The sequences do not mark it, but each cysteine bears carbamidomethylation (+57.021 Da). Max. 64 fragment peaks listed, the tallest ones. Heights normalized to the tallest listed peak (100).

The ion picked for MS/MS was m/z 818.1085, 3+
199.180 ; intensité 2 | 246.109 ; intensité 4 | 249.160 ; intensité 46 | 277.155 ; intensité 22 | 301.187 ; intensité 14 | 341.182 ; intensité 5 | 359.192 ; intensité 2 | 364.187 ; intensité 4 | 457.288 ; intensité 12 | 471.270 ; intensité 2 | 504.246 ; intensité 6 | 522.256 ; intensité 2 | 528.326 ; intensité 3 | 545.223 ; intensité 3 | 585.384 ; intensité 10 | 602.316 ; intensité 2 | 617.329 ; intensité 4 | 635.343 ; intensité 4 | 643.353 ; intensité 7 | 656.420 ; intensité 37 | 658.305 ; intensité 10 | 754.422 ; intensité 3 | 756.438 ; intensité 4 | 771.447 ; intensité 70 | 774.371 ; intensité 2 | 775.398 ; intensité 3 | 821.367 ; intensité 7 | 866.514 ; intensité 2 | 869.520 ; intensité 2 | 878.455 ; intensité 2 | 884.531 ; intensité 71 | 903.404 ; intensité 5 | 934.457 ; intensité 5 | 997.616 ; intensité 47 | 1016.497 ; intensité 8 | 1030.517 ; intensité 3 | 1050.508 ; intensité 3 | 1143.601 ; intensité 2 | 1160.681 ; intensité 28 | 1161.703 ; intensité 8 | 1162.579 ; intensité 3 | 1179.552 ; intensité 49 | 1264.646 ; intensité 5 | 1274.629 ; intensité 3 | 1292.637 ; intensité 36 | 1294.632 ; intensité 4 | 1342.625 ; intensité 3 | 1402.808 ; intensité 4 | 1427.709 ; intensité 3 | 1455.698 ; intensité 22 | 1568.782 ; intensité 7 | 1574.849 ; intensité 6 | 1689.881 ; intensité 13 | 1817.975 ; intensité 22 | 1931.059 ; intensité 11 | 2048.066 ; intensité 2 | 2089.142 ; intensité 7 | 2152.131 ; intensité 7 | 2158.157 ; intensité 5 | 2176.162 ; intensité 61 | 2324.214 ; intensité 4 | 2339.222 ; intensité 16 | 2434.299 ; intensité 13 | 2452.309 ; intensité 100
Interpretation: LYSGTIKDGDEIYLIDAKRPGK, 99%
Mods: none | Chemical formula: C110H178N28O35 | Precursor mass error: +1.1 ppm | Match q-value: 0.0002 | Protein's organism: Nitrososphaera viennensis | Precursor neutral mass: 2451.304 Da
Assigned peaks: 301.187 is y3, 457.288 is y4, 585.384 is y5, 656.420 is y6, 771.447 is y7, 884.531 is y8, 997.616 is y9, 1160.681 is y10, 1402.808 is y12, 1574.849 is y14, 1689.881 is y15, 1817.975 is y16, 1931.059 is y17, 2089.142 is y19, 2176.162 is y20, 2339.222 is y21, 277.155 is b2, 364.187 is b3, 522.256 is b5, 635.343 is b6, 878.455 is b8, 1050.508 is b10, 1179.552 is b11, 1292.637 is b12, 1455.698 is b13, 1568.782 is b14, 2152.131 is b19, 754.422 is y7-17, 866.514 is y8-18, 2158.157 is y20-18, 504.246 is b5-18, 617.329 is b6-18, 1274.629 is b12-18, 249.160 is a2, 1264.646 is a12, 1427.709 is a13, 2452.309 is parent, 246.109 is SGT internal, 359.192 is SGTI internal, 471.270 is DAKR internal

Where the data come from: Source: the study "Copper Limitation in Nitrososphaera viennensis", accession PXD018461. Organism of origin: Nitrososphaera viennensis EN76. Sample conditions: strain: EN76; material: cells; treatment: copper limitation (TETA chelator); time: 13 days; extract: TRIzol protein extract. Protein digestion was performed with trypsin. Recorded on Q Exactive Plus. Fragment peaks have been charge-reduced to 1+ wherever their charge could be determined.